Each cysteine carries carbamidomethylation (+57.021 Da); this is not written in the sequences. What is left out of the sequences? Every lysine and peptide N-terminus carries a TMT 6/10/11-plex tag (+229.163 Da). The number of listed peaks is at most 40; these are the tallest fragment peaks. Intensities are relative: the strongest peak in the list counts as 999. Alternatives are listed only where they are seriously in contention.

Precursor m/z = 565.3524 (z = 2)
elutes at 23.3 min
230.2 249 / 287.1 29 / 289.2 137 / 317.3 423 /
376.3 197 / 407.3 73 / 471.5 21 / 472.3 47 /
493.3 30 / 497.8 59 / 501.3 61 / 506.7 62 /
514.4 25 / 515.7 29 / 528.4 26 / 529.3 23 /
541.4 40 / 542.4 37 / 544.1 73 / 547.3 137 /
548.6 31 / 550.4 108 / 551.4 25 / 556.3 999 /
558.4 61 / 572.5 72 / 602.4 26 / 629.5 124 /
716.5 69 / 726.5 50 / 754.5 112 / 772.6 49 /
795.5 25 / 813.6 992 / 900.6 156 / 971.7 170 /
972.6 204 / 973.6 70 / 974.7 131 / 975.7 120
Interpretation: SPSGPVK
Probability correct: 98%
Also possible: none in contention
Modifications: only the fixed ones
Elemental formula: C45[13C]8H90N10[15N]2O14
Calculated mass: 1128.6909 Da
Explained intensity: 63%
Bonds covered: 5 of 6
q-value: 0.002
Protein match: Ashwin (C2orf49, Q9BVC5)
Position in protein: 182-188
Protein's organism: Homo sapiens
Precursor neutral mass: 1128.690 Da
Marked peaks:
289.2,a1
317.3,b1
376.3,y1
407.3,y6++
501.3,b3
556.3,precursor-H2O++
558.4,b4
572.5,y3
629.5,y4
716.5,y5
726.5,a6
754.5,b6
795.5,y6-H2O
813.6,y6

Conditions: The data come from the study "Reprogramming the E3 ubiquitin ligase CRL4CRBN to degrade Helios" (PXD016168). The specimen is from Homo sapiens. Digestion protease: trypsin. Mass spectrometer: Orbitrap Fusion Lumos. Fragmentation method: CID. Fragment masses are of low resolution, good to about 0.5 m/z.